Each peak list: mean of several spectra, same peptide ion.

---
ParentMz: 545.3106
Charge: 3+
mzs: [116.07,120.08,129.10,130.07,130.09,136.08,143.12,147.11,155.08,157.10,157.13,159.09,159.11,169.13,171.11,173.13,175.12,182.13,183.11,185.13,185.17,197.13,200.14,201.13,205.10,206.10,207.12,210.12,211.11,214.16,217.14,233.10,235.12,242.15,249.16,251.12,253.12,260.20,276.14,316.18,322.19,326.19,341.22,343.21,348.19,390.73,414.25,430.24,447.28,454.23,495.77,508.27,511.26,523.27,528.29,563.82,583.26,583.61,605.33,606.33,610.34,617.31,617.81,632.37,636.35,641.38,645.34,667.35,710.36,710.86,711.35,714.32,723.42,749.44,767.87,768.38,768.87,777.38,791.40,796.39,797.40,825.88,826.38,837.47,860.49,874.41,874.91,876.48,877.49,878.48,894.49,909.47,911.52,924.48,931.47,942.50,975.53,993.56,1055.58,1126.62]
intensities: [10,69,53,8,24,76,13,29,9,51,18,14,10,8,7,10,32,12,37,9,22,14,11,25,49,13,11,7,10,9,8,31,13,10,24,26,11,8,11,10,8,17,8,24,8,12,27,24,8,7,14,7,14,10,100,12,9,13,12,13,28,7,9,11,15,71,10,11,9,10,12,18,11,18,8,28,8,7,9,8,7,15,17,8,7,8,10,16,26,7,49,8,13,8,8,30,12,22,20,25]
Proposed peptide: HPVLYLGGGVINAPAR
Posterior probability: 99%
Mods: none
Chemical formula: C75H120N22O19
Calculated monoisotopic mass: 1632.9100 Da
Share of listed intensity explained: 30%
Order not fixed by the main ion series: H1-P2, V3-Y5, P14-A15
What each peak is: 136.08 -> Imm-Y | 175.12 -> y(1) | 235.12 -> b(2) | 316.18 -> b(3)-H2O | 326.19 -> y(3)-NH3 | 343.21 -> y(3) | 390.73 -> b(7) 2+ | 414.25 -> y(4) | 511.26 -> y(5)-NH3 | 528.29 -> y(5) | 610.34 -> b(5) | 641.38 -> y(6) | 723.42 -> b(6) | 837.47 -> b(8) | 876.48 -> b(9)-H2O | 894.49 -> b(9) | 911.52 -> y(10) | 993.56 -> b(10)

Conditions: The sample comes from Escherichia coli. Fragmented by HCD.